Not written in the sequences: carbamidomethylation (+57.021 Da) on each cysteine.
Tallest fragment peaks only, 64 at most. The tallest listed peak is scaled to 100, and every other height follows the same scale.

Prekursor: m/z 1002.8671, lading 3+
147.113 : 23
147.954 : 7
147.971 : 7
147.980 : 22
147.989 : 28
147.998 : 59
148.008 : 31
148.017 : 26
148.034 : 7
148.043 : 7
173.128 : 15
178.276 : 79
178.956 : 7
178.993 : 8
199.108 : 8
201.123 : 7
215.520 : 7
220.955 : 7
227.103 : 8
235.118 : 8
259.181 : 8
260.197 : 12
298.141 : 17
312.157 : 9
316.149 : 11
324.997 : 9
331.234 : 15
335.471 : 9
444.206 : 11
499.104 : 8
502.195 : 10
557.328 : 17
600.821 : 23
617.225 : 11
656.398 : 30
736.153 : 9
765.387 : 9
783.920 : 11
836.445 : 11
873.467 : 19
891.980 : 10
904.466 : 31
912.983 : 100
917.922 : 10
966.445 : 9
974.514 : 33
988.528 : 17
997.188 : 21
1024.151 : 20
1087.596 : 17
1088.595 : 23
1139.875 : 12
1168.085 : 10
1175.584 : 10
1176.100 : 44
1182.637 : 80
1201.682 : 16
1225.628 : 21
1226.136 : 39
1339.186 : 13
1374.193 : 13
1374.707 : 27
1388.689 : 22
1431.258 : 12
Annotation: no ion series assigned
Peptide call: not identified
Neutral mass: 3005.579 Da

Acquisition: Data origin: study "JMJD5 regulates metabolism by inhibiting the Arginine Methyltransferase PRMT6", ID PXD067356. Species listed for the study: Homo sapiens and Mus musculus. The sample: genotype: JMJD5 wild type. Protein digestion was performed with trypsin. Instrument = Orbitrap Fusion Lumos; fragmentation = HCD.